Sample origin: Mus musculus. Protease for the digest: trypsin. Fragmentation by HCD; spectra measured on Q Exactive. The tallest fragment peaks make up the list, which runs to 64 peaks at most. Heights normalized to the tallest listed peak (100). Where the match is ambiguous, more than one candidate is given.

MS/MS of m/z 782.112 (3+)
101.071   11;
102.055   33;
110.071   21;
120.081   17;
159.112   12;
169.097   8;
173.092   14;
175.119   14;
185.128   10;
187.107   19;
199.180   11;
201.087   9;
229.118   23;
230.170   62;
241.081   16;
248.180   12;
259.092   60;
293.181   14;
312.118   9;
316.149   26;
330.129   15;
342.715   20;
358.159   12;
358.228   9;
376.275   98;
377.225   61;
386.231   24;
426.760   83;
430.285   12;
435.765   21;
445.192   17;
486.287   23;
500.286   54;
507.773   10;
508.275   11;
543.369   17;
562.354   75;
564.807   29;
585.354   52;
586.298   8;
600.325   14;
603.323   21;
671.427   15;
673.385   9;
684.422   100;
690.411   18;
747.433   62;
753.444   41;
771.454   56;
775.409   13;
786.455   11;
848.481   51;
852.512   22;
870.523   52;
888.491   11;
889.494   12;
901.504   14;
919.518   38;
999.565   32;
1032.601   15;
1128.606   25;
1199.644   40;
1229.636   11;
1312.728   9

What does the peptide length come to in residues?
Residues: 17.

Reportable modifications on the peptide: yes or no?
Yes, it is modified: a TMT 6/10/11-plex tag on the N-terminus and a TMT 6/10/11-plex tag on K17.

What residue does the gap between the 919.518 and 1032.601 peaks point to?
The observed gap, 113.083, agrees with the residue mass of leucine or isoleucine (L/I), 113.084.

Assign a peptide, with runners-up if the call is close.
(tmt)-QQVVSVEEALLATGQWK(tmt) - 99%

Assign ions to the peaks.
- imm. Q, 101.071
- imm. E, 102.055
- int(VS-CO), 159.112
- int(VS-H2O), 169.097
- int(AT), 173.092
- int(AL), 185.128
- int(VS), 187.107
- int(EA), 201.087
- int(VE), 229.118
- whole tag, 230.170
- int(EE-H2O), 241.081
- int(EE), 259.092
- int(EEA-H2O), 312.118
- int(SVE), 316.149
- int(EEA), 330.129
- int(VEE), 358.159
- b1+, 358.228
- y1+, 376.275
- int(SVEE), 445.192
- b2+, 486.287
- y2+, 562.354
- b3+, 585.354
- y10++, 673.385
- b4+, 684.422
- y3+, 690.411
- y4+, 747.433
- b5-H2O+, 753.444
- b5+, 771.454
- y5+, 848.481
- b6-H2O+, 852.512
- b6+, 870.523
- y6-H2O+, 901.504
- y6+, 919.518
- b7+, 999.565
- y7+, 1032.601
- b8+, 1128.606
- b9+, 1199.644
- b10+, 1312.728

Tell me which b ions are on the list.
b1, b2, b3, b4, b5, b6, b7, b8, b9 and b10.

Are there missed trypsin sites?
Missed cleavages: none.

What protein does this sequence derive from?
Thrombospondin-1 (Thbs1, P35441), residues 138 to 154.